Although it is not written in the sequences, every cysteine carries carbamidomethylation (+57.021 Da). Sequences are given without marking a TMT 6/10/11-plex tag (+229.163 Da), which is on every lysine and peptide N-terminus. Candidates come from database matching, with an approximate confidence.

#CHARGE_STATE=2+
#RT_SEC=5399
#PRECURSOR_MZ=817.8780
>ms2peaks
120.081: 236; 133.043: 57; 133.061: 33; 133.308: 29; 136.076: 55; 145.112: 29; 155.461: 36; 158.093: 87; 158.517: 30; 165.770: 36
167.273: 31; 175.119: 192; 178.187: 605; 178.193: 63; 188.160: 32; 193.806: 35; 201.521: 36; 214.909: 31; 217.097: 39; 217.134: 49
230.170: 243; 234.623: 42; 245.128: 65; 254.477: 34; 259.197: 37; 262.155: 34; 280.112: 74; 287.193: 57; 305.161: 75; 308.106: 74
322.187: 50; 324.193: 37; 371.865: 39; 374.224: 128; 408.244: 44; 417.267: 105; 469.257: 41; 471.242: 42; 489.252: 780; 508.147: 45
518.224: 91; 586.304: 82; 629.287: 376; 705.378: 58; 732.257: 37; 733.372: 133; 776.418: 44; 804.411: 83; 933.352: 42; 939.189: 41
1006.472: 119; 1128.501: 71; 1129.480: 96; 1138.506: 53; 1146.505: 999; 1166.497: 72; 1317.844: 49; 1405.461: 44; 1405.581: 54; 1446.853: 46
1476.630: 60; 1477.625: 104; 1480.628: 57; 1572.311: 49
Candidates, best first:
#1 GSDPFASDCFFR (0.99)
Modified residues: only the fixed ones
Formula: C70[13C]4H104N17[15N]O22S
Monoisotopic mass: 1633.7398 Da
Matched intensity: 69%
Cleavages seen: 10 of 11
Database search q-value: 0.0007
From protein: Epidermal growth factor receptor substrate 15 (EPS15, P42566)
Organism: Homo sapiens
Measured neutral mass: 1633.741 Da
Residues whose order the peaks leave open: S7-D8
Peaks accounted for: 120.081 -> immonium F | 133.043 -> immonium C(cam) | 158.093 -> y1-NH3 | 175.119 -> y1 | 217.134 -> int(PF-CO) | 230.170 -> tag ion | 245.128 -> int(PF) | 259.197 -> a1 | 280.112 -> int(CF-CO) | 287.193 -> b1 | 305.161 -> y2-NH3 | 308.106 -> int(CF) | 322.187 -> y2 | 374.224 -> b2 | 469.257 -> y3 | 471.242 -> b3-H2O | 489.252 -> b3 | 518.224 -> int(PFASD) | 586.304 -> b4 | 629.287 -> y4 | 705.378 -> a5 | 733.372 -> b5 | 776.418 -> a6 | 804.411 -> b6 | 1006.472 -> b8 | 1128.501 -> y9-H2O | 1129.480 -> y9-NH3 | 1138.506 -> a9 | 1146.505 -> y9 | 1166.497 -> b9

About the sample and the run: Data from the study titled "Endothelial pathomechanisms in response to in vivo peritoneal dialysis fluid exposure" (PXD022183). The sample analysed here came from Homo sapiens. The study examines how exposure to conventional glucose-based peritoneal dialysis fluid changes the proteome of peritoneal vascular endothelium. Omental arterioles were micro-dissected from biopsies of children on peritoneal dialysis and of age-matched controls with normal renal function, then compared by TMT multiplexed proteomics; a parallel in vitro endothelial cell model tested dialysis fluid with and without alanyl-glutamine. The digestion used trypsin. Tandem mass spectra were obtained on Q Exactive by means of HCD fragmentation.